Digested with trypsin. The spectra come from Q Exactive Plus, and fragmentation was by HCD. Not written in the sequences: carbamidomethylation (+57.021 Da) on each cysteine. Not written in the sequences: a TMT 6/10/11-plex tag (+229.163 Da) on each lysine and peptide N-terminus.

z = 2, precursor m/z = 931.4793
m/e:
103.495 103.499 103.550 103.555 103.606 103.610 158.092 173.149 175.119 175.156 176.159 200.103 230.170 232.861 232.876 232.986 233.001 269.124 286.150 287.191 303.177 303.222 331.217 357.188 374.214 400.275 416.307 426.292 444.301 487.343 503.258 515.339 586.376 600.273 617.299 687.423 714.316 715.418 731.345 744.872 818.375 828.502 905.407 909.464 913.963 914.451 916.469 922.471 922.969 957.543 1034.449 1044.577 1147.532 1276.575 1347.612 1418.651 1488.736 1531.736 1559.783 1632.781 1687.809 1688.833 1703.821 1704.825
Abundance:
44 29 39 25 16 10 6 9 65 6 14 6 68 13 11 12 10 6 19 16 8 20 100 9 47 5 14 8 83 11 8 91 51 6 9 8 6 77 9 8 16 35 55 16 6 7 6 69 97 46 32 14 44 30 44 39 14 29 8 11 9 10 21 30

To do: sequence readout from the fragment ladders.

At charge 2+, a precursor m/z of 931.4793 gives a neutral mass of 1860.944 Da.

Reading the y ions from the C-terminus, with water plus a proton (19.018) as the start:
y1 175.119: +156.101 = R
y2 303.177: +128.058 = Q
y3 374.214: +71.037 = A
y4 503.258: +129.044 = E
y5 617.299: +114.041 = N
y6 731.345: +114.046 = N
y7 818.375: +87.030 = S
y8 905.407: +87.032 = S
y9 1034.449: +129.042 = E
y10 1147.532: +113.083 = L/I
y11 1276.575: +129.043 = E
y12 1347.612: +71.037 = A
y13 1418.651: +71.039 = A
y14 1531.736: +113.085 = L/I
From: last y ion; to: whole peptide (MH+); difference: 330.22 = T with the terminal +229.16

The b series goes from the N-terminus, and its starting value is a proton (1.007):
b1 331.217: +330.210 = T with the terminal +229.16
b2 444.301: +113.084 = L/I
b3 515.339: +71.038 = A
b4 586.376: +71.037 = A
b5 715.418: +129.042 = E
b6 828.502: +113.084 = L/I
b7 957.543: +129.041 = E
b8 1044.577: +87.034 = S
b 1488.736: +444.159 = an unresolved gap
b 1559.783: +71.047 = A
MH+ less water exceeds the last b ion by 284.16, corresponding to a gap that fits Q + R (order open)

This spectrum was matched to TLAAELESSNNEAQR, which has a computed mass of 1860.938 Da. Telling L from I takes more than these masses.

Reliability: 0.99
Peaks accounted for: 331.217 [b1+], 922.969 [prec-NH3++], 515.339 [b3+], 444.301 [b2+], 715.418 [b5+], 922.471 [prec-H2O++], 230.170 [cleaved tag], 175.119 [y1+], 905.407 [y8+], 586.376 [b4+], 374.214 [y3+], 957.543 [b7+], 1347.612 [y12+], 1147.532 [y10+], 1418.651 [y13+], 828.502 [b6+], 1034.449 [y9+], 1276.575 [y11+], 1531.736 [y14+], 303.222 [a1+], 286.150 [y2-NH3+], 818.375 [y7+], 416.307 [a2+], 1488.736 [b12+], 1044.577 [b8+], 487.343 [a3+], 731.345 [y6+], 617.299 [y5+], 357.188 [y3-NH3+], 1559.783 [b13+], 687.423 [a5+], 426.292 [b2-H2O+], 503.258 [y4+], 303.177 [y2+], 158.092 [y1-NH3+], 714.316 [y6-NH3+], 200.103 [AQ internal], 600.273 [y5-NH3+]